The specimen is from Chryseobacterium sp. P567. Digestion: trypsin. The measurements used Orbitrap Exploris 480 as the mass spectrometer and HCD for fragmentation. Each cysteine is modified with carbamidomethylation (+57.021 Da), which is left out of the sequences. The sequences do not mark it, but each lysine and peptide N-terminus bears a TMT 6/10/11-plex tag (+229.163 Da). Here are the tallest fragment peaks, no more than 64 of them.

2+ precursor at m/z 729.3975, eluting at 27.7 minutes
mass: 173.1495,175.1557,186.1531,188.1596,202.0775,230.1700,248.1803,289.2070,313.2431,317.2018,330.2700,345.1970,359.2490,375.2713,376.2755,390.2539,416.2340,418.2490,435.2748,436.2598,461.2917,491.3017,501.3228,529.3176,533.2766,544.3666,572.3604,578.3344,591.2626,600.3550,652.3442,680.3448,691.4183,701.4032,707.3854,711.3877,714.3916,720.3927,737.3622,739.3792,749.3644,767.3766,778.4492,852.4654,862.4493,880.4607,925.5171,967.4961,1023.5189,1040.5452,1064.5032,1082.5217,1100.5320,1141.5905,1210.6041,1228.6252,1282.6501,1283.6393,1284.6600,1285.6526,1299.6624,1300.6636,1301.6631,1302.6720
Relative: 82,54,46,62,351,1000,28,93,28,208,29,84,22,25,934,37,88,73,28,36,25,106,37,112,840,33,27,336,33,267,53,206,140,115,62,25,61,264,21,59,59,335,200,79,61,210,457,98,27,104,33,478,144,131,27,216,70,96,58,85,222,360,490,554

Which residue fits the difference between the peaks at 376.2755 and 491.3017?
The separation is 115.0262, consistent with aspartate (D) at residue mass 115.0269.

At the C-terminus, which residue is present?
Lysine, written K.

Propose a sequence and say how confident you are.
STDFSISDK - 0.99

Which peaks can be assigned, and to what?
376.2755 y1; 491.3017 y2; 578.3344 y3; 691.4183 y4; 778.4492 y5; 925.5171 y6; 1040.5452 y7; 1141.5905 y8; 317.2018 b1; 418.2490 b2; 533.2766 b3; 680.3448 b4; 767.3766 b5; 880.4607 b6; 967.4961 b7; 1082.5217 b8; 359.2490 y1-NH3; 1023.5189 y7-NH3; 749.3644 b5-H2O; 862.4493 b6-H2O; 1064.5032 b8-H2O; 289.2070 a1; 390.2539 a2; 739.3792 a5; 852.4654 a6; 720.3927 precursor-H2O²⁺; 230.1700 whole tag

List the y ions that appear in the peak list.
y1, y2, y3, y4, y5, y6, y7 and y8.